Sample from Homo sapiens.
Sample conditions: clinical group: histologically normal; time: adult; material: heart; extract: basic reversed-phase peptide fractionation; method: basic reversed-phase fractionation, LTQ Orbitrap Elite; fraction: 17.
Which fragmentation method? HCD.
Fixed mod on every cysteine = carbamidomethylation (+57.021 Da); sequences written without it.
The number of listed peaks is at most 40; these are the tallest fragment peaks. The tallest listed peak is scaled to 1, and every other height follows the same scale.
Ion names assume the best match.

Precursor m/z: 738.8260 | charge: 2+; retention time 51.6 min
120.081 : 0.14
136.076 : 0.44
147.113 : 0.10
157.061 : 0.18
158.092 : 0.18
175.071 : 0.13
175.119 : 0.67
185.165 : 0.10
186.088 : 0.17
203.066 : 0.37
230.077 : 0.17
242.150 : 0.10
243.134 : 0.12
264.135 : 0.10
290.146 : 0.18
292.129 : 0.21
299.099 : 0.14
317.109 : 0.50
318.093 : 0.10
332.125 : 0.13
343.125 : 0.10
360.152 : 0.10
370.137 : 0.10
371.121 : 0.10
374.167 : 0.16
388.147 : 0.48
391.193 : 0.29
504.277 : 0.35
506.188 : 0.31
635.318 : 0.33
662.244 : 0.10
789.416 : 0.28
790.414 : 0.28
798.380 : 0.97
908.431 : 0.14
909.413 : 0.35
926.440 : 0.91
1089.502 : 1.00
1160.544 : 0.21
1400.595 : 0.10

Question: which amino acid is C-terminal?
R (arginine).

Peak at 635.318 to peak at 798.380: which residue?
The match is tyrosine (Y): gap 163.062, residue mass 163.063.

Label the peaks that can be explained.
175.12 -> y1 +R | 290.15 -> y2 +D | 391.19 -> y3 +T | 504.28 -> y4 +L | 635.32 -> y5 +M | 798.38 -> y6 +Y | 926.44 -> y7 +Q | 1089.50 -> y8 +Y | 1160.54 -> y9 +A | 203.07 -> b2 +SD | 317.11 -> b3 +N | 388.15 -> b4 +A | 158.09 -> y1-NH3 | 374.17 -> y3-NH3 | 908.43 -> y7-H2O | 909.41 -> y7-NH3 | 299.10 -> b3-H2O | 370.14 -> b4-H2O | 371.12 -> b4-NH3 | 662.24 -> b6-NH3 | 175.07 -> a2 | 360.15 -> a4 | 186.09 -> internal NA | 230.08 -> internal DN | 264.14 -> internal YQ-CO | 292.13 -> internal YQ | 136.08 -> imm. Y

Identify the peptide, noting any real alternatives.
SDNAYQYMLTDR - 99%

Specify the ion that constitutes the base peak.
m/z: 1089.502 | Ion: y8 | Description: the last 8 residues (YQYMLTDR), charge 1+

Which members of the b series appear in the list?
b2, b3 and b4.

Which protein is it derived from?
Myosin-6 (MYH6, P13533), residues 158 to 169; it is shared, with other genes numbering 1.

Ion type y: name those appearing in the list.
y1, y2, y3, y4, y5, y6, y7, y8 and y9.